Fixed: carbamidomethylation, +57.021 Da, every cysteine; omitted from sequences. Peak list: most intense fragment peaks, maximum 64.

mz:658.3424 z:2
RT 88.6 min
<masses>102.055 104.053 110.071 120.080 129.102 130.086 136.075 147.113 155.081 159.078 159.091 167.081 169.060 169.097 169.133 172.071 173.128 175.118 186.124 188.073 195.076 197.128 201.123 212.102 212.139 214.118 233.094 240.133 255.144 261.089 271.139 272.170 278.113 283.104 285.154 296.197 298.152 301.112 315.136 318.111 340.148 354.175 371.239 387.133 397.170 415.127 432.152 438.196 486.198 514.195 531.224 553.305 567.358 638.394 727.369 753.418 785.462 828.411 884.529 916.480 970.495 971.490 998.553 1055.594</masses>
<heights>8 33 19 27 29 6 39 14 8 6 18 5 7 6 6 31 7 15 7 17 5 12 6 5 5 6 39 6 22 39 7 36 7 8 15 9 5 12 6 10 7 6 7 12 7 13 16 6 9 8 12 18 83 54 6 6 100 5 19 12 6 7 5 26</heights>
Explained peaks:
175.118 → y1
272.170 → y2
371.239 → y3
567.358 → y5
638.394 → y6
785.462 → y7
884.529 → y8
1055.594 → y10
261.089 → b2
318.111 → b3
432.152 → b4
531.224 → b5
255.144 → y2-NH3
415.127 → b4-NH3
514.195 → b5-NH3
233.094 → a2
169.097 → int. AP
169.133 → int. PV-CO
172.071 → int. GN
186.124 → int. NV-CO
197.128 → int. PV
214.118 → int. NV
271.139 → int. GNV
283.104 → int. EGN-H2O
296.197 → int. PVV
301.112 → int. EGN
102.055 → imm E
104.053 → imm M
120.080 → imm F
Leading candidate: MEGNVFAPVVPR (confidence 0.99)
Mods: none; Molecular formula: C59H94N16O16S; Theoretical neutral mass: 1314.6754 Da; Bond coverage: 9 of 11; Source protein: non-chaperonin molecular chaperone ATPase (DASC09_016830, A0AAV5QHV0); Position in protein: 406-417; Precursor neutral mass: 1314.670 Da; Order not shown by the fragments: M1-E2, P8-V9

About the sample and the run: In terms of species, the sample is from Saccharomycopsis capsularis. Experimental condition: strain: NRRL Y-17639; genotype: tRNA-Leu(CAG) deletion; material: cells; treatment: sporulation condition; medium: YM agar; time: 24 days at 25 °C. Proteolysis: trypsin. Precursors were fragmented using HCD; instrument: Q Exactive.